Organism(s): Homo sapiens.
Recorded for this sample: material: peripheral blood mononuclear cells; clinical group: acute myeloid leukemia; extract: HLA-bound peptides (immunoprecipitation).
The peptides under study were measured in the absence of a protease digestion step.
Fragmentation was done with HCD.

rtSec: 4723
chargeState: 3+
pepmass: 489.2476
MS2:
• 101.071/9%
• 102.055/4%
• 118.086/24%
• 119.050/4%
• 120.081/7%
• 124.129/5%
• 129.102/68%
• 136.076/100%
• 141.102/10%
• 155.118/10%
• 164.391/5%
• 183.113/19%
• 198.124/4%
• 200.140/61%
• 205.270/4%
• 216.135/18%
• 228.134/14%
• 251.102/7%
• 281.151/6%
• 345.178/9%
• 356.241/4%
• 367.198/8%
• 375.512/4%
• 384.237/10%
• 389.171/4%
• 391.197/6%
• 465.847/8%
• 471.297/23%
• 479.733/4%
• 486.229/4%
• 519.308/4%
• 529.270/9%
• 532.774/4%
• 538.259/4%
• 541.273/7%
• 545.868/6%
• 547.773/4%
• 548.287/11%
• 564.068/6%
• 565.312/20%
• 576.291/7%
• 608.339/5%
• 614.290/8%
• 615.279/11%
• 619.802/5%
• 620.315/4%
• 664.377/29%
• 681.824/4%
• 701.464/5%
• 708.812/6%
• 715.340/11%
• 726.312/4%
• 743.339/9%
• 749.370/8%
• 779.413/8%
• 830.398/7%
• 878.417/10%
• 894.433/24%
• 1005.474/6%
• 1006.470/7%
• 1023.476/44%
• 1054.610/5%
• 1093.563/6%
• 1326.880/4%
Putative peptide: NLSKEDDVRQYV
Estimated confidence: 0.99
Calculated monoisotopic mass: 1464.7209 Da; Matched intensity: 57%; Bonds covered: 10 of 11; Protein match: Small ribosomal subunit protein eS6 (RPS6, P62753)
Ions assigned: 101.071 [imm(Q)], 102.055 [imm(E)], 118.086 [y1], 136.076 [imm(Y)], 198.124 [int SK-H2O], 200.140 [a2], 216.135 [int SK], 228.134 [b2], 281.151 [y2], 345.178 [int SKE], 384.237 [int VRQ], 391.197 [y3-H2O], 486.229 [int DDVR], 529.270 [b9 2+], 548.287 [y4-NH3], 565.312 [y4], 576.291 [y9 2+], 619.802 [y10 2+], 664.377 [y5], 779.413 [y6], 894.433 [y7], 1005.474 [y8-H2O], 1006.470 [y8-H2O iso1], 1023.476 [y8]